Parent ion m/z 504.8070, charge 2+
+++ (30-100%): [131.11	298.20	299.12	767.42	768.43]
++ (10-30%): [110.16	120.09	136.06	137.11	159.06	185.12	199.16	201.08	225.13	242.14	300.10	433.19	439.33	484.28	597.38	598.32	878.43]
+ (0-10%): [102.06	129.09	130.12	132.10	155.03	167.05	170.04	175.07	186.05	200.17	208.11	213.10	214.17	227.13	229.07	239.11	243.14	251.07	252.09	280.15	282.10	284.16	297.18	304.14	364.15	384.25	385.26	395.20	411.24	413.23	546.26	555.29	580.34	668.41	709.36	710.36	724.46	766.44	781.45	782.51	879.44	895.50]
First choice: LQGILADLR(+10.01)
Probability: 99%
Runners-up: none
PTMs: a heavy SILAC label on R9 | Formula: C38[13C]6H79N9[15N]4O13 | Monoisotopic mass: 1007.6003 Da | Explained intensity: 47% | Bond coverage: 8 of 8 | Order not shown by the fragments: none
Peak assignments: 185.12: y1 | 298.20: y2 | 413.23: y3 | 484.28: y4 | 597.38: y5 | 710.36: y6 | 767.42: y7 | 895.50: y8 | 242.14: b2 | 167.05: y1-H2O | 280.15: y2-H2O | 580.34: y5-NH3 | 225.13: b2-NH3 | 282.10: b3-NH3 | 598.32: y5 isotope | 768.43: y7 isotope

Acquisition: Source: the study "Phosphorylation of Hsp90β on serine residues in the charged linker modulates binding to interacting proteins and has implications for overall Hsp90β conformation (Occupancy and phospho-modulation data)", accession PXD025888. Sampled organism(s): Homo sapiens. Measurements were performed with Orbitrap Fusion as the instrument. Expect fragment mass errors of up to 0.5 m/z.